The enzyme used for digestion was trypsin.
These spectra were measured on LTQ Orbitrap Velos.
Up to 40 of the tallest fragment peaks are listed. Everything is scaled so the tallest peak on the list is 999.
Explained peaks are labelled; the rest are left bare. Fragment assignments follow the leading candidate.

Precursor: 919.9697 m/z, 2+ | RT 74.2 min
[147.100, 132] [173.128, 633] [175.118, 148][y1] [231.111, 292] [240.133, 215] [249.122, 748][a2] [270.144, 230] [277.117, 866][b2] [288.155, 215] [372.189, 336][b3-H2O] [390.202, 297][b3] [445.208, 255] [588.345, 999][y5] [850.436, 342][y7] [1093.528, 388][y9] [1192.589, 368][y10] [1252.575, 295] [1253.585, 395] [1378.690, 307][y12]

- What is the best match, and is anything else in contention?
  EFLASVVQDFDVSLNR
Assignment confidence: firm, 99%

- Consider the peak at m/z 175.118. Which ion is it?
  The signal at m/z 175.118 is annotated y1: the last residue (R), charge 1+.

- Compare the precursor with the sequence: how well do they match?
  Theoretical m/z 919.9678; mass error +2.1 ppm.

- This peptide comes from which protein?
  Collagen alpha-6(VI) chain (COL6A6, A6NMZ7), residues 1021 to 1036.